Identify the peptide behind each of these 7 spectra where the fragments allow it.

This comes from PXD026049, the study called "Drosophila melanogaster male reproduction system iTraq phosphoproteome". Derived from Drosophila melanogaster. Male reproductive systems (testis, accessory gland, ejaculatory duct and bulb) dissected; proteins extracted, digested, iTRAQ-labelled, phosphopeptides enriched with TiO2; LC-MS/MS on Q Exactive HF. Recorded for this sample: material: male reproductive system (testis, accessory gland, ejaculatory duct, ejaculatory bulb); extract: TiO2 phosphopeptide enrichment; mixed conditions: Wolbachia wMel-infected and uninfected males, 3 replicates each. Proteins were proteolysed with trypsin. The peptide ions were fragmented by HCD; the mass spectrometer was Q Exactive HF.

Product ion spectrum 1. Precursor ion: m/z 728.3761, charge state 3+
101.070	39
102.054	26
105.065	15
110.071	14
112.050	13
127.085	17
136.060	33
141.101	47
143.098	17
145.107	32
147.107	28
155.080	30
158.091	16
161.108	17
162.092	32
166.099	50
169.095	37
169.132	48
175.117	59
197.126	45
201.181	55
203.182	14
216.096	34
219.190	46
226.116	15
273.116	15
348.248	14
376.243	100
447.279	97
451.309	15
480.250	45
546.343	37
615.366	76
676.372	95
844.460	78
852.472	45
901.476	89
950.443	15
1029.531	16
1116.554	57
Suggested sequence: (itraq8)-AAVS(ph)PGTVSQGPAPVFSAR
Probability: 0.98
Elemental formula: C86[13C]7H152N26[15N]O31P
Fragment annotation:
101.070	39	immonium Q
102.054	26	none
105.065	15	none
110.071	14	none
112.050	13	none
127.085	17	internal PG-CO
136.060	33	none
141.101	47	internal PA-CO
143.098	17	none
145.107	32	none
147.107	28	none
155.080	30	internal PG
158.091	16	y1-NH3
161.108	17	none
162.092	32	none
166.099	50	none
169.095	37	internal PA
169.132	48	internal PV-CO
175.117	59	y1
197.126	45	internal PV
201.181	55	none
203.182	14	none
216.096	34	internal SQ
219.190	46	none
226.116	15	internal GPA
273.116	15	internal SQG
348.248	14	a1
376.243	100	b1
447.279	97	b2
451.309	15	none
480.250	45	y4
546.343	37	b3
615.366	76	b4-H3PO4
676.372	95	y6
844.460	78	y8
852.472	45	none
901.476	89	y9
950.443	15	b7-H2O
1029.531	16	y10
1116.554	57	y11

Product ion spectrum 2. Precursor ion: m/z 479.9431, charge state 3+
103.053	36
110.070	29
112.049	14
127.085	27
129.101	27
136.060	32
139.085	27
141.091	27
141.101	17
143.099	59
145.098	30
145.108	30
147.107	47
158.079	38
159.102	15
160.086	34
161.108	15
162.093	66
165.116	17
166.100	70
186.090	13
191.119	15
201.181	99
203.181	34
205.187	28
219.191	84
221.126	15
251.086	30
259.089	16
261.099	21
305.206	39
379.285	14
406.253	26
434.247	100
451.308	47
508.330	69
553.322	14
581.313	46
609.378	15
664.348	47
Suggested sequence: (itraq8)-EFTFTGK(itraq8)
Probability: 0.90
Elemental formula: C53[13C]14H104N14[15N]2O18
Fragment annotation:
103.053	36	none
110.070	29	none
112.049	14	none
127.085	27	none
129.101	27	none
136.060	32	none
139.085	27	none
141.091	27	none
141.101	17	none
143.099	59	none
145.098	30	none
145.108	30	none
147.107	47	none
158.079	38	none
159.102	15	none
160.086	34	none
161.108	15	none
162.093	66	none
165.116	17	none
166.100	70	none
186.090	13	none
191.119	15	none
201.181	99	none
203.181	34	none
205.187	28	none
219.191	84	none
221.126	15	none
251.086	30	none
259.089	16	none
261.099	21	none
305.206	39	none
379.285	14	none
406.253	26	a1
434.247	100	b1
451.308	47	none
508.330	69	y2
553.322	14	a2
581.313	46	b2
609.378	15	y3
664.348	47	b3-H2O

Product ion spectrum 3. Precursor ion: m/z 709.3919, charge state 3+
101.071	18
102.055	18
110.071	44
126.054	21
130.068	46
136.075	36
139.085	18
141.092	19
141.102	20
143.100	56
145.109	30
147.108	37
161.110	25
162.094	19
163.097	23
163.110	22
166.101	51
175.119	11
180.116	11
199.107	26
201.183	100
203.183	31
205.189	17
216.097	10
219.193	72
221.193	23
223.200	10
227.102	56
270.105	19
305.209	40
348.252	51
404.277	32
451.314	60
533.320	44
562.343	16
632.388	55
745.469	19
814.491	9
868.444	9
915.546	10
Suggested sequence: (itraq8)-VEVISTPEVC(cam)EQK(itraq8)
Probability: 0.99
Elemental formula: C78[13C]14H156N22[15N]2O30S
Fragment annotation:
101.071	18	immonium Q
102.055	18	immonium E
110.071	44	none
126.054	21	none
130.068	46	none
136.075	36	none
139.085	18	none
141.092	19	none
141.102	20	none
143.100	56	none
145.109	30	none
147.108	37	none
161.110	25	none
162.094	19	none
163.097	23	none
163.110	22	none
166.101	51	none
175.119	11	none
180.116	11	none
199.107	26	none
201.183	100	none
203.183	31	none
205.189	17	none
216.097	10	none
219.193	72	none
221.193	23	none
223.200	10	none
227.102	56	none
270.105	19	none
305.209	40	cleaved tag
348.252	51	none
404.277	32	b1
451.314	60	y1
533.320	44	b2
562.343	16	y2-NH3
632.388	55	b3
745.469	19	b4
814.491	9	b5-H2O
868.444	9	y4
915.546	10	b6-H2O

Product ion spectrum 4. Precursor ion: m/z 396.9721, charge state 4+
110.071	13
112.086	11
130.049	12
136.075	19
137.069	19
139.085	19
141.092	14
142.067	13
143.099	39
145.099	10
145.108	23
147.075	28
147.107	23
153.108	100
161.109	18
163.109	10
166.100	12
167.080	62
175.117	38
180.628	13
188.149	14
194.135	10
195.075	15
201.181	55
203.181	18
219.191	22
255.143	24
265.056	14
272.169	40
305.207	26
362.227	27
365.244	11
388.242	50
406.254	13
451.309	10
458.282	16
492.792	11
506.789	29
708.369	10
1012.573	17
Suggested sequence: (itraq8)-TPS(ph)PNK(itraq8)PR
Probability: 0.90
Other contenders: (itraq8)-T(ph)PSPNK(itraq8)PR - 0.10
Too few site-determining ions to place the modification firmly.
Elemental formula: C52[13C]14H114N19[15N]2O21P
Fragment annotation, assuming the first:
110.071	13	none
112.086	11	immonium R-NH3
130.049	12	none
136.075	19	none
137.069	19	none
139.085	19	none
141.092	14	none
142.067	13	none
143.099	39	none
145.099	10	none
145.108	23	none
147.075	28	none
147.107	23	none
153.108	100	none
161.109	18	none
163.109	10	none
166.100	12	none
167.080	62	none
175.117	38	y1
180.628	13	none
188.149	14	none
194.135	10	none
195.075	15	none
201.181	55	none
203.181	18	none
219.191	22	none
255.143	24	y2-NH3
265.056	14	none
272.169	40	y2
305.207	26	none
362.227	27	none
365.244	11	none
388.242	50	none
406.254	13	b1
451.309	10	none
458.282	16	y5++
492.792	11	y6-H3PO4++
506.789	29	none
708.369	10	none
1012.573	17	none

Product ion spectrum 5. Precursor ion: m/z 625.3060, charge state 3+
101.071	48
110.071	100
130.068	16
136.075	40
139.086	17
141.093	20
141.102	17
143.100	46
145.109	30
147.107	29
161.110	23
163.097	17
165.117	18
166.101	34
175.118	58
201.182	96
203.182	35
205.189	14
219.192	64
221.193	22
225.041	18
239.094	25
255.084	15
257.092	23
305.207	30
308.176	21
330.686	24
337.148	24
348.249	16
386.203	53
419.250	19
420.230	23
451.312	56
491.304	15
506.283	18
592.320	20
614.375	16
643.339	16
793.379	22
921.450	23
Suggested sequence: (itraq8)-NSHQLVIS(ph)SSFDR
Probability: 0.40
Other contenders: (itraq8)-NSHQLVISS(ph)SFDR - 0.30; (itraq8)-NSHQLVISSS(ph)FDR - 0.25
Too few site-determining ions to place the modification firmly.
Fragment annotation, assuming the first:
101.071	48	immonium Q
110.071	100	immonium H
130.068	16	none
136.075	40	none
139.086	17	none
141.093	20	none
141.102	17	none
143.100	46	none
145.109	30	none
147.107	29	none
161.110	23	none
163.097	17	none
165.117	18	none
166.101	34	none
175.118	58	y1
201.182	96	none
203.182	35	none
205.189	14	none
219.192	64	none
221.193	22	none
225.041	18	none
239.094	25	none
255.084	15	none
257.092	23	none
305.207	30	cleaved tag
308.176	21	none
330.686	24	none
337.148	24	none
348.249	16	none
386.203	53	b4++
419.250	19	b1
420.230	23	none
451.312	56	none
491.304	15	none
506.283	18	b2
592.320	20	none
614.375	16	none
643.339	16	b3
793.379	22	y7-H3PO4
921.450	23	none

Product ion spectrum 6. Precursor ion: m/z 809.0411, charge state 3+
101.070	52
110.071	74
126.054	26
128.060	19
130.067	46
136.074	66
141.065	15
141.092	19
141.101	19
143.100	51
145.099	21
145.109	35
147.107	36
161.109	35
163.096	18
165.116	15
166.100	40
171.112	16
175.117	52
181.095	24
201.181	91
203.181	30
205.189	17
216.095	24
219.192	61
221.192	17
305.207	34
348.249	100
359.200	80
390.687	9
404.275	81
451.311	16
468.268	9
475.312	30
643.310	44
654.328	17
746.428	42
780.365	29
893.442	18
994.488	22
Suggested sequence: (itraq8)-VASTT(ph)PTYQTLHSQS(ph)PSR
Probability: 0.35
Other contenders: (itraq8)-VASTT(ph)PTYQTLHS(ph)QSPSR - 0.15; (itraq8)-VAS(ph)TTPTYQTLHSQS(ph)PSR - 0.10; (itraq8)-VAST(ph)TPTYQTLHSQS(ph)PSR - 0.10
Too few site-determining ions to place the modification firmly.
Fragment annotation, assuming the first:
101.070	52	immonium Q
110.071	74	immonium H
126.054	26	none
128.060	19	none
130.067	46	none
136.074	66	immonium Y
141.065	15	none
141.092	19	none
141.101	19	none
143.100	51	none
145.099	21	none
145.109	35	none
147.107	36	none
161.109	35	none
163.096	18	none
165.116	15	none
166.100	40	none
171.112	16	none
175.117	52	y1
181.095	24	none
201.181	91	none
203.181	30	none
205.189	17	none
216.095	24	none
219.192	61	none
221.192	17	none
305.207	34	none
348.249	100	none
359.200	80	y3
390.687	9	y7-H3PO4++
404.275	81	b1
451.311	16	none
468.268	9	none
475.312	30	b2
643.310	44	y6-H3PO4
654.328	17	none
746.428	42	b5-H3PO4
780.365	29	y7-H3PO4
893.442	18	y8-H3PO4
994.488	22	y9-H3PO4

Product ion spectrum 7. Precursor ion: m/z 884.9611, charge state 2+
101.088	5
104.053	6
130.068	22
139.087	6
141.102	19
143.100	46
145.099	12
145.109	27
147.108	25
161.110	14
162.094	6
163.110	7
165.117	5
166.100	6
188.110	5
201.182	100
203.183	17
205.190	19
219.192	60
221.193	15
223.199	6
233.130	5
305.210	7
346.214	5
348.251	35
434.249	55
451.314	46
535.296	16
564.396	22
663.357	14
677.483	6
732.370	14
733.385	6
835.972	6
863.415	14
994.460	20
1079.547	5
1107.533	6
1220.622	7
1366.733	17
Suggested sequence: (itraq8)-ETQS(ph)MMILK(itraq8)
Probability: 0.99
Elemental formula: C59[13C]14H130N17[15N]2O24PS2
Fragment annotation:
101.088	5	none
104.053	6	immonium M
130.068	22	none
139.087	6	none
141.102	19	none
143.100	46	none
145.099	12	none
145.109	27	none
147.108	25	none
161.110	14	none
162.094	6	none
163.110	7	none
165.117	5	none
166.100	6	none
188.110	5	none
201.182	100	none
203.183	17	none
205.190	19	none
219.192	60	none
221.193	15	none
223.199	6	none
233.130	5	none
305.210	7	cleaved tag
346.214	5	none
348.251	35	none
434.249	55	b1
451.314	46	y1
535.296	16	b2
564.396	22	y2
663.357	14	b3
677.483	6	y3
732.370	14	b4-H3PO4
733.385	6	none
835.972	6	parent-H3PO4++
863.415	14	b5-H3PO4
994.460	20	b6-H3PO4
1079.547	5	none
1107.533	6	b7-H3PO4
1220.622	7	b8-H3PO4
1366.733	17	none